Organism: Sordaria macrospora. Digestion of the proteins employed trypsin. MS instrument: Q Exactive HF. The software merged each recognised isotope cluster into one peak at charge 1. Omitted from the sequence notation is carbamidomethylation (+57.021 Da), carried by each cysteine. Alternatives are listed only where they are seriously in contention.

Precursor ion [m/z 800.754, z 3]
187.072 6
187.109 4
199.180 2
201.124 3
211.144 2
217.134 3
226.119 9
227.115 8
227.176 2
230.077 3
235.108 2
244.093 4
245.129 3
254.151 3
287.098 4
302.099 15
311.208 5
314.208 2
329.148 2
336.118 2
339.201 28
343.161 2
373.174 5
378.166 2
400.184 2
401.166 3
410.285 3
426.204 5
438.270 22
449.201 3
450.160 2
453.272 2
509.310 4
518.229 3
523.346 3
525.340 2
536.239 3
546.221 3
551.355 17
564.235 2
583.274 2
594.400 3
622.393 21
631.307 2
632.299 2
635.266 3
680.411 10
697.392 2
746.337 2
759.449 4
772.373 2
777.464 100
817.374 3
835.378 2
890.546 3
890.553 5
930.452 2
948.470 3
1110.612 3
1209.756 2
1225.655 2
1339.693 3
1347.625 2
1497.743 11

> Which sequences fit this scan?
GEDVYASLLLNDGYLPGALVLAH, 99%

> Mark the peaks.
187.072 b2; 199.180 int(LL-CO); 201.124 int(SL); 211.144 int(LP); 226.119 int(PGA); 227.115 y2; 227.176 int(LL); 230.077 int(ND); 235.108 int(YA); 287.098 int(NDG); 302.099 b3; 314.208 int(SLL); 336.118 int(DGY); 339.201 int(LPGA); 343.161 int(LND); 373.174 a4; 378.166 int(DVY); 400.184 int(LNDG); 401.166 b4; 438.270 int(PGALV); 449.201 int(DVYA); 450.160 int(NDGY); 536.239 a5; 546.221 b5-H2O; 551.355 int(PGALVL); 564.235 b5; 635.266 b6; 680.411 y7; 777.464 y8; 817.374 b8-H2O; 835.378 b8; 890.546 y9; 930.452 b9-H2O; 948.470 b9; 1110.612 y11; 1225.655 y12; 1339.693 y13; 1347.625 b13

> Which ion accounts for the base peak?
The ion at m/z 777.464 is y8, corresponding to the last 8 residues (PGALVLAH), charge 1+.

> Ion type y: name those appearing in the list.
y2, y7, y8, y9, y11, y12 and y13.

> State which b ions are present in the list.
b2, b3, b4, b5, b6, b8, b9 and b13.

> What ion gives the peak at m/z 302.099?
m/z 302.099 is labelled b3, which refers to the first 3 residues (GED), charge 1+.